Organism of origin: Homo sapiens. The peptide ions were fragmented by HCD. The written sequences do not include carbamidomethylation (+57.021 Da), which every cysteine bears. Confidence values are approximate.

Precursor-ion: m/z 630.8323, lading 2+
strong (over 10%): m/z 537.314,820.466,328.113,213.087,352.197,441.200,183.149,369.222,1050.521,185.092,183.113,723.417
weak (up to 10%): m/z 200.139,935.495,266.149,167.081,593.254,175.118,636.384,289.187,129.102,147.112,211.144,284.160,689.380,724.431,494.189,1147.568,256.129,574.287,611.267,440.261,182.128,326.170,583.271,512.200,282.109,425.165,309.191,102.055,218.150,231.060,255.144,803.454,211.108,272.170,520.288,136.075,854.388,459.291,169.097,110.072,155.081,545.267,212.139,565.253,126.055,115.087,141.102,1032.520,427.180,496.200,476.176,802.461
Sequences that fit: {"LPDDPSVPAPPR": 0.99}
Modifications: none
Chemical formula: C56H89N15O18
Error: -0.8 ppm
Explained intensity: 79%
Protein: Myoferlin (MYOF, Q9NZM1)
Residues: 1529-1540
Taxon: Homo sapiens
Precursor neutral mass: 1259.650 Da
Order not fixed by the main ion series: none
Identified fragments:
| m/z | ion |
|---|---|
| 537.314 | y5 |
| 820.466 | y8 |
| 328.113 | int. PDD |
| 213.087 | int. PD |
| 352.197 | y3-NH3 |
| 441.200 | b4 |
| 183.149 | a2 |
| 369.222 | y3 |
| 1050.521 | y10 |
| 185.092 | int. PS |
| 723.417 | y7 |
| 935.495 | y9 |
| 266.149 | int. PAP |
| 167.081 | int. PS-H2O |
| 175.118 | y1 |
| 636.384 | y6 |
| 211.144 | b2 |
| 284.160 | int. PSV |
| 1147.568 | y11 |
| 574.287 | y11++ |
| 611.267 | int. PDDPSV |
| 440.261 | y4 |
| 326.170 | b3 |
| 512.200 | int. PDDPS |
| 425.165 | int. PDDP |
| 231.060 | int. DD |
| 255.144 | y2-NH3 |
| 272.170 | y2 |
| 520.288 | y5-NH3 |
| 169.097 | int. PA |
| 141.102 | int. PA-CO |
| 1032.520 | y10-H2O |
| 802.461 | y8-H2O |